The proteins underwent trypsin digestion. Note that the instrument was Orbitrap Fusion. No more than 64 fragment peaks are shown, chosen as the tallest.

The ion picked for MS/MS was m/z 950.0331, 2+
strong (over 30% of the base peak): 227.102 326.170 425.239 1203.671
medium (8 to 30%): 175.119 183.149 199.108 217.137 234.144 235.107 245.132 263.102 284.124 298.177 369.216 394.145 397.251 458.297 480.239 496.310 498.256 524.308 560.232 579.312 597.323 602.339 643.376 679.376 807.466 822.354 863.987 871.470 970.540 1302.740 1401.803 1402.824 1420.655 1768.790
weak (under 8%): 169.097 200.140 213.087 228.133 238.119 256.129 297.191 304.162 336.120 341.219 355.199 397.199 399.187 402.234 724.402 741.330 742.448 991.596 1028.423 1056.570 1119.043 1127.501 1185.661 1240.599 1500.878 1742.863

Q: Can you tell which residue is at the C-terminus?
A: Lysine, K.

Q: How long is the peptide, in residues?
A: It contains 19 residues.

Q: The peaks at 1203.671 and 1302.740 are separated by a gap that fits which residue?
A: The difference is 99.069, which corresponds to valine (V), residue mass 99.068.

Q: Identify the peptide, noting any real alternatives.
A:
  TAPEVVVPDALKGAAFVSK (very strong, 99%)

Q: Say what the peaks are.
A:
y2 234.144
y7 679.376
y8 807.466
y10 991.596
y12 1203.671
y12++ 602.339
y13 1302.740
y14 1401.803
y15 1500.878
y17++ 863.987
b4 399.187
b5 498.256
b6 597.323
y12-H2O 1185.661
b5-H2O 480.239
b6-H2O 579.312
internal PDA 284.124
internal PEV 326.170
internal PEVV 425.239
internal PEVVV 524.308

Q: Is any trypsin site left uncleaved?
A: Cleavage did not occur after K12; the total is 1.

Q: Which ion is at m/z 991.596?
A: m/z 991.596: y10, the last 10 residues (ALKGAAFVSK), charge 1+.

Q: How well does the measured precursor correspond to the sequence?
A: +0.2 ppm, based on a calculated m/z of 950.0329.

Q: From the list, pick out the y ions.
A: y2, y7, y8, y10, y12, y13, y14, y15 and y17.